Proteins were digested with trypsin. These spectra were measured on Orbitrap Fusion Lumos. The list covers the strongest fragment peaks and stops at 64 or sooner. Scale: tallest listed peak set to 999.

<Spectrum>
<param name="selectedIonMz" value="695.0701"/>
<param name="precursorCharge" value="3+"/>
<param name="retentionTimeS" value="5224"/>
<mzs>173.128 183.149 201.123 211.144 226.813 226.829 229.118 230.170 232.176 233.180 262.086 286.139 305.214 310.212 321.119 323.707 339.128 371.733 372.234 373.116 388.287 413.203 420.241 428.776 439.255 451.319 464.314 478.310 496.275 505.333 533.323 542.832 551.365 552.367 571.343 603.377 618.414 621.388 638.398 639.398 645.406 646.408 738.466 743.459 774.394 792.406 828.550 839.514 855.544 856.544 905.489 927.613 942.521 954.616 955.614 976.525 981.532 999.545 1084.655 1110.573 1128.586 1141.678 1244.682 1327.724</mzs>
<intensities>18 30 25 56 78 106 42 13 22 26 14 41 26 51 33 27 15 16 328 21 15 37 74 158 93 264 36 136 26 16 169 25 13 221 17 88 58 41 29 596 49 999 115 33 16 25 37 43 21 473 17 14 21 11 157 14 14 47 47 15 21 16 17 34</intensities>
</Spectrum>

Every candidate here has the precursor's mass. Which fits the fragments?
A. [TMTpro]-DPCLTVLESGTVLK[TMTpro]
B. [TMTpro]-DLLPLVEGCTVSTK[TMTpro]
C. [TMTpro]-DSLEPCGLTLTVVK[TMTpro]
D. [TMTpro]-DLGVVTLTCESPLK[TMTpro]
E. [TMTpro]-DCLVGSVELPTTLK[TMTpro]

B, i.e. [TMTpro]-DLLPLVEGCTVSTK[TMTpro].

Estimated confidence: 0.99
Interpreted peaks:
173.128,int. TV-28
183.149,int. LP-28
201.123,int. TV
211.144,int. LP
229.118,int. VE
262.086,int. GCT
286.139,int. VEG
305.214,intact tag
310.212,int. PLV
420.241,b1
439.255,int. PLVE
451.319,y1
496.275,int. PLVEG
505.333,a2
533.323,b2
552.367,y2
618.414,a3
621.388,y3-18
639.398,y3
646.408,b3
738.466,y4
743.459,b4
828.550,a5
839.514,y5
856.544,b5
927.613,a6
942.521,y6
955.614,b6
981.532,y7-18
999.545,y7
1084.655,b7
1110.573,y8-18
1128.586,y8
1141.678,b8
1244.682,b9
1327.724,b10-18